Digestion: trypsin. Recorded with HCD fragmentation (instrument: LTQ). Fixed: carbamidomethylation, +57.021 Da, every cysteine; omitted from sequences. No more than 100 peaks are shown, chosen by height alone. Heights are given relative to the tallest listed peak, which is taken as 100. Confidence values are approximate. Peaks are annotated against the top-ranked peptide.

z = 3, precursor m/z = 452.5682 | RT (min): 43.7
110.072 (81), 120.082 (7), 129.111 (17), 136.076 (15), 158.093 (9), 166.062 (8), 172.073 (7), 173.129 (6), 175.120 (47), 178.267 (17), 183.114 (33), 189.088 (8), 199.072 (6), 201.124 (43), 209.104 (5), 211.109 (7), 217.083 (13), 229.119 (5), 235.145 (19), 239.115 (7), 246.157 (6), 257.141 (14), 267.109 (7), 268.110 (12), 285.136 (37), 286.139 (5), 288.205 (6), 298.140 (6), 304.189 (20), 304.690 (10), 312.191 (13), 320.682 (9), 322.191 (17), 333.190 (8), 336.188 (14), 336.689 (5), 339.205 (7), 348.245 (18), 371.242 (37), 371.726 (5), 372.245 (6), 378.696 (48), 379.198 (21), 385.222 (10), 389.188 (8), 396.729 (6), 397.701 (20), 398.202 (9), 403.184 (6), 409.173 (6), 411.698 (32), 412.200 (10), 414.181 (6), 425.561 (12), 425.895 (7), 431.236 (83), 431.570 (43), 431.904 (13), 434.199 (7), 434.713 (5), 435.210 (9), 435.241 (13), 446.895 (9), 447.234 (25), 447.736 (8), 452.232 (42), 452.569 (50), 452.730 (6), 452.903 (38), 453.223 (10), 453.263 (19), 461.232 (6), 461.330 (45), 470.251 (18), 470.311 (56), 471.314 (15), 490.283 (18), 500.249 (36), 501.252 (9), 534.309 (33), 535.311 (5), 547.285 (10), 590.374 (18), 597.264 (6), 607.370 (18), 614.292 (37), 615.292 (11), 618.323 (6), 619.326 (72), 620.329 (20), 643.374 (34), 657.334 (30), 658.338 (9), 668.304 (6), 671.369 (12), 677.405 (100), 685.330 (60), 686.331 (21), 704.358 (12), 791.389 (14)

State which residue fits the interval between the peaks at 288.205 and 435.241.
Gap 147.036: methionine (M) with oxidation, residue mass 147.035.

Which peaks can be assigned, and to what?
mz,ion
175.12,y1
288.21,y2
435.24,y3
534.31,y4
671.37,y5
336.19,y5^2
385.22,b3
500.25,b4
614.29,b5
685.33,b6
411.70,b7^2
461.23,b8^2
158.09,y1-NH3
371.24,y3-CH4SO
470.31,y4-CH4SO
607.37,y5-CH4SO
304.19,y5-CH4SO^2
597.26,b5-NH3
668.30,b6-NH3
403.18,b7-NH3^2
657.33,a6
431.24,precursor-CH4SO^3
446.90,precursor-NH3^3
452.57,precursor^3
110.07,immonium H
304.69,y5-CH4SO^2 iso1
336.69,y5^2 iso1
372.25,y3-CH4SO iso1
412.20,b7^2 iso1
431.57,precursor-CH4SO^3 iso1
431.90,precursor-CH4SO^3 iso2
452.90,precursor^3 iso1
471.31,y4-CH4SO iso1
501.25,b4 iso1
535.31,y4 iso1
615.29,b5 iso1
658.34,a6 iso1
686.33,b6 iso1

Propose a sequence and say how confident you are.
RLDDNAHVM[Oxidation]LR, 0.99

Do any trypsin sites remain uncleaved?
1 skipped, after R1.

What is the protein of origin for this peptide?
Probable oxidoreductase protein (RHE_CH03642, Q2K439), residues 241 to 251.